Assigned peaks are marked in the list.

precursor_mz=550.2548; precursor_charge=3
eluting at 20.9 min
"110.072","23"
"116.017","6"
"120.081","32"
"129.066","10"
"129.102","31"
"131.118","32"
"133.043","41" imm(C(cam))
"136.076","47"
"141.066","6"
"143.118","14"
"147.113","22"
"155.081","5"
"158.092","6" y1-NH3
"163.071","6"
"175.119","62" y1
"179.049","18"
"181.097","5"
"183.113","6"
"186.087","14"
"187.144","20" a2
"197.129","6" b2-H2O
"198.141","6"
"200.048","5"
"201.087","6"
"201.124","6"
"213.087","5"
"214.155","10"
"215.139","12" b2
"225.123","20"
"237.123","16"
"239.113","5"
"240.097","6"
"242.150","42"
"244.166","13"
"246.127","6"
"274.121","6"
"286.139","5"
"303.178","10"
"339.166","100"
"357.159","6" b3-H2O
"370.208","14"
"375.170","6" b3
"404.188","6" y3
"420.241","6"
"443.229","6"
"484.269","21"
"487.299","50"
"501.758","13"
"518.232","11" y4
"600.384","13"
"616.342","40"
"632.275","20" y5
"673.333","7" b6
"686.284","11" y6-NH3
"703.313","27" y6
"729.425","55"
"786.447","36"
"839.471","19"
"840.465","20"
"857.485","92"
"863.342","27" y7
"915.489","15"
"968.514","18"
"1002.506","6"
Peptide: ITC(+57.02)IQGLC(+57.02)ANNNDR
Match confidence: almost certain
Next best: n/a
Modified residues: carbamidomethylation on C3 and carbamidomethylation on C8
Elemental formula: C64H109N23O24S2
Calculated mass: 1647.7457 Da
Precursor error: -1.9 ppm
Bonds covered: 9 of 13
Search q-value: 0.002
Organism: Homo sapiens
Observed mass: 1647.743 Da
Order not fixed by the main ion series: I1-T2, I4-G6, N12-D13

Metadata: The sample analysed here came from Homo sapiens. The study asks whether elexacaftor/tezacaftor/ivacaftor (ETI) modulator therapy shifts the cystic fibrosis sputum proteome toward health. Sputum from people with cystic fibrosis was sampled before and after starting ETI and compared with sputum from healthy volunteers and with repeat samples from patients not eligible for ETI, using label-free proteomics. Conditions of this sample: material: sputum. Enzyme: trypsin. Spectrometer: Q Exactive HF.